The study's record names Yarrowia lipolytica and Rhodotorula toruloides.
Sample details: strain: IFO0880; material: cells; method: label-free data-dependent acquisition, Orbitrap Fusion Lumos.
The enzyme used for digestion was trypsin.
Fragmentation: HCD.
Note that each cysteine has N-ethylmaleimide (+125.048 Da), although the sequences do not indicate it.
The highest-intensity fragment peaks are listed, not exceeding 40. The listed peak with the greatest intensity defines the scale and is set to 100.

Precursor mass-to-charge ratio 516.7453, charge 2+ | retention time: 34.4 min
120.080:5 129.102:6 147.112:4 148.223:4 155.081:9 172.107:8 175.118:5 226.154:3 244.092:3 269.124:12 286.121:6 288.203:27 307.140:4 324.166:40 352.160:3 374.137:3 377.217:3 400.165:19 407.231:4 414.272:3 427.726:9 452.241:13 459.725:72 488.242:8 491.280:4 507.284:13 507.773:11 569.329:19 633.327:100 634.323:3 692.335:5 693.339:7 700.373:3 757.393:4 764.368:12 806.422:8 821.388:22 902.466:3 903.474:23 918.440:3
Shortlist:
1. GGPGMPEM(ox)LK (confidence 99%)
Modifications: oxidation on M8
Molecular formula: C43H73N11O14S2
Calculated mass: 1031.4780 Da
Matched intensity: 60%
Observed mass: 1031.476 Da
Fragment annotation: [(147.112, "y1"), (407.231, "y3"), (633.327, "y5"), (764.368, "y6"), (821.388, "y7"), (918.440, "y8"), (459.725, "y8^2"), (269.124, "b4"), (400.165, "b5"), (129.102, "y1-H2O"), (569.329, "y5-CH4SO"), (700.373, "y6-CH4SO"), (757.393, "y7-CH4SO"), (427.726, "y8-CH4SO^2"), (155.081, "internal GP"), (286.121, "internal PGM"), (374.137, "internal PEM(ox)")]